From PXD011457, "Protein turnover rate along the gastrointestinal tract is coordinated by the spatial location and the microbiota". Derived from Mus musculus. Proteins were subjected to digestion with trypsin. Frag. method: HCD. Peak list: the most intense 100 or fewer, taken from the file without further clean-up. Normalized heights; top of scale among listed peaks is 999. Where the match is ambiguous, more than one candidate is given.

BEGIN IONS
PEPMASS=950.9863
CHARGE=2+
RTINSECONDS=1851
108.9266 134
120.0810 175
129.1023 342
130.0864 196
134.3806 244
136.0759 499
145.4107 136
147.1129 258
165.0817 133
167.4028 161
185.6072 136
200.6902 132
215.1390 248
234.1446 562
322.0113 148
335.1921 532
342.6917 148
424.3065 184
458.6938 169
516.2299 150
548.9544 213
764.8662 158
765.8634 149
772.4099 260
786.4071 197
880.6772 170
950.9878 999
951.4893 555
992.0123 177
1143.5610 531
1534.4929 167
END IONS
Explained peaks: {"950.9878": "p++", "234.1446": "y2+", "951.4893": "p++ isotope", "335.1921": "y3+", "1143.5610": "b10+", "136.0759": "imm(Y)", "129.1023": "y1-H2O+", "772.4099": "y13++", "147.1129": "y1+", "215.1390": "a2+", "130.0864": "y1-NH3+", "120.0810": "imm(F)", "516.2299": "b5+"}
Putative peptide: IEDGTVKREDIFYTSK, probability 0.90
Elemental formula: C84H133N21O29
Mass error: +0.1 ppm
Bonds covered: 6 of 15
Stretches of unproven order: I1-D3, G4-T5, V6-D10, I11-Y13